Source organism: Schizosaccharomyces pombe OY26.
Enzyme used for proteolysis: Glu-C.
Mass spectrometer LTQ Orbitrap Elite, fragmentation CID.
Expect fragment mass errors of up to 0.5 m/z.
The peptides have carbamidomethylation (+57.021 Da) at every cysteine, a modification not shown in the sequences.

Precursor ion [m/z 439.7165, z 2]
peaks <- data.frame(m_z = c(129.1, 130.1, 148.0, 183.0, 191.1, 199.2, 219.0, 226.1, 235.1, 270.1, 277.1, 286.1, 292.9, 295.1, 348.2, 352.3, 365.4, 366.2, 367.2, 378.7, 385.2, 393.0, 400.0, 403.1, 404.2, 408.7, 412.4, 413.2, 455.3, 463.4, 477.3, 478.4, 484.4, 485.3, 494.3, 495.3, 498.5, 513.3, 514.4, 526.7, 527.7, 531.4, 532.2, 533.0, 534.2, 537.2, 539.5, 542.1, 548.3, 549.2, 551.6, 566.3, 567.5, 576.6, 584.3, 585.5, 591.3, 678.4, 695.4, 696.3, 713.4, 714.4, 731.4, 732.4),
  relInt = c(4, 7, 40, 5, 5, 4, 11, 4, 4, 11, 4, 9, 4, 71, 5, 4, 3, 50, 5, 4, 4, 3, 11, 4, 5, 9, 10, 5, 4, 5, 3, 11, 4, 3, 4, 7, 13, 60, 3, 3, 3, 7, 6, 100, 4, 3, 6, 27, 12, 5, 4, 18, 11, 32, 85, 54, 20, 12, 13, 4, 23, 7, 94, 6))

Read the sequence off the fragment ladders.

The precursor at m/z 439.7165 with charge 2+ has a neutral mass of 877.418 Da.

y ions read from the C-terminal end; the starting point is water plus a proton (19.018):
y1 148.0: +129.0 = E
y2 295.1: +147.1 = F
y3 366.2: +71.1 = A
y4 494.3: +128.1 = K/Q
y5 591.3: +97.0 = P
y6 678.4: +87.1 = S
Mass difference, last y ion to MH+: 200.0 = possibly A + E, or L/I + S, or T + V (order not shown)

Take a proton (1.007) as the start and read the b series from the N-terminus:
b? 385.2: +384.2 = a gap that this step does not resolve
b? 513.3: +128.1 = K/Q
b? 584.3: +71.0 = A
b? 731.4: +147.1 = F
Subtracting water and the last b ion from MH+: 129.0 = E

What the steps support is <gap 200.0>SP(K/Q)AFE; they leave the rest open.

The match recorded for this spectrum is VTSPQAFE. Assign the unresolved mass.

200.0 = VT (calculated 200.116)
Whole peptide: calculated 877.418 Da, measured 877.418.

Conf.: firm, 99%
Annotation:
m/z 130.1: y1-H2O
m/z 148.0: y1
m/z 183.0: b2-H2O
m/z 270.1: b3-H2O
m/z 277.1: y2-H2O
m/z 295.1: y2
m/z 348.2: y3-H2O
m/z 366.2: y3
m/z 385.2: b4
m/z 477.3: y4-NH3
m/z 494.3: y4
m/z 495.3: b5-H2O
m/z 513.3: b5
m/z 514.4: b5 isotope
m/z 566.3: b6-H2O
m/z 584.3: b6
m/z 591.3: y5
m/z 678.4: y6
m/z 713.4: b7-H2O
m/z 731.4: b7
m/z 732.4: b7 isotope